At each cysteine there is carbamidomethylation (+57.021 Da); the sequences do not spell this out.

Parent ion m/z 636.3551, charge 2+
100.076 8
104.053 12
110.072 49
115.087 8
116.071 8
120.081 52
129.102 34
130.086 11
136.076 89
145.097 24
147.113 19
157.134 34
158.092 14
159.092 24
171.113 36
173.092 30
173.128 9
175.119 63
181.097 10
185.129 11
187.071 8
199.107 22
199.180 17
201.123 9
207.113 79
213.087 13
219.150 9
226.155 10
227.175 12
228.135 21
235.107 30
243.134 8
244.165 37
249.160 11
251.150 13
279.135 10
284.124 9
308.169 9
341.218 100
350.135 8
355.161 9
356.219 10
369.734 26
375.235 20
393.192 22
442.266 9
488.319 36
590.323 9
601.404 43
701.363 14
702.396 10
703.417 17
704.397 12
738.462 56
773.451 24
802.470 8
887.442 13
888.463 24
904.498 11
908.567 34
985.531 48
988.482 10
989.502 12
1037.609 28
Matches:
- AYEGLHLLTVR, very high, 99%
Modified residues: none | Elemental formula: C58H94N16O16 | Calculated monoisotopic mass: 1270.7034 Da | Mass error: -6.1 ppm | Explained intensity: 39% | Protein match: Proteasome regulatory particle (rpn-7, Q7RZ97) | Organism: Neurospora crassa | Observed mass: 1270.696 Da | Residues the ladder does not order: A1-Y2, G4-L5, T9-V10
Fragment matches: imm Y at 136.076 | a2 at 207.113 | y1 at 175.119 | y6 at 738.462 | imm H at 110.072 | y5 at 601.404 | y4 at 488.319 | y8 at 908.567 | b2 at 235.107 | y9 at 1037.609 | y6^2 at 369.734 | y3 at 375.235 | y1-NH3 at 158.092 | internal GLH at 308.169 | internal YEG at 350.135

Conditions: Sample organism: Neurospora crassa. Sample details: strain: FGSC 2489; genotype: wild type; medium: Vogel's salts, pre-grown on 2% sucrose; treatment: glucomannodextrins; dose: 2 mM; time: 2 minute. The protease used was trypsin. Run on Q Exactive.